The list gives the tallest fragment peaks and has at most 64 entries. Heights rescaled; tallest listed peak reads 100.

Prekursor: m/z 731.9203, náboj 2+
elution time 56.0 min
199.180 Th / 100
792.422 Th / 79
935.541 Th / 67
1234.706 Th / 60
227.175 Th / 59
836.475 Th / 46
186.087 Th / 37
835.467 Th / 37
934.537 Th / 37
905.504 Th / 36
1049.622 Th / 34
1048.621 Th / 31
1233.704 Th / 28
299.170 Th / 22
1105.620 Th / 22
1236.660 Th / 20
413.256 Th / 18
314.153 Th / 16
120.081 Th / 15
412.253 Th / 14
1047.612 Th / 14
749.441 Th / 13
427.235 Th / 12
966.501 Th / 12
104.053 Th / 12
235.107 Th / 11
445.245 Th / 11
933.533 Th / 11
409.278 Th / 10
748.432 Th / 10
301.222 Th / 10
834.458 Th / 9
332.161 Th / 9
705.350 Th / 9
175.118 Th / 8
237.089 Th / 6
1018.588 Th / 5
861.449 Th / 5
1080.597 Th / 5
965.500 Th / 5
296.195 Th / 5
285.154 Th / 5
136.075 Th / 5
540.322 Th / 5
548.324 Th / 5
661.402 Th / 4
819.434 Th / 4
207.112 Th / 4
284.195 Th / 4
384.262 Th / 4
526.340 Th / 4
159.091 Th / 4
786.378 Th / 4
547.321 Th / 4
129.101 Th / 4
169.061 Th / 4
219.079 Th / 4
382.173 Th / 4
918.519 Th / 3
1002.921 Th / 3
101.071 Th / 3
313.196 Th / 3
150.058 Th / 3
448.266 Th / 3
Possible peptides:
#1 LLMSIIPNFSSIK (prob. 90%)
PTMs: none; Elemental formula: C68H115N15O18S; Calculated monoisotopic mass: 1461.8265 Da; Error: -0.3 ppm; Share of listed intensity explained: 38%; Backbone bonds with an ion: 5 of 12; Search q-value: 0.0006; Protein's organism: Nezara viridula; Precursor neutral mass: 1461.826 Da; Order not fixed by the main ion series: P7-K13
Fragment assignments: 792.422 = y7+, 905.504 = y8+, 1018.588 = y9+, 1105.620 = y10+, 1236.660 = y11+, 227.175 = b2+, 445.245 = b4+, 129.101 = y1-H2O+, 427.235 = b4-H2O+, 540.322 = b5-H2O+, 199.180 = a2+, 314.153 = int LMS-H2O, 332.161 = int LMS, 104.053 = immonium M, 120.081 = immonium F

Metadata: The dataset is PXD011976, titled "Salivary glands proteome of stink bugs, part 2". Source species: Nezara viridula. Proteins were proteolysed with trypsin. Spectrometer: Q Exactive Plus.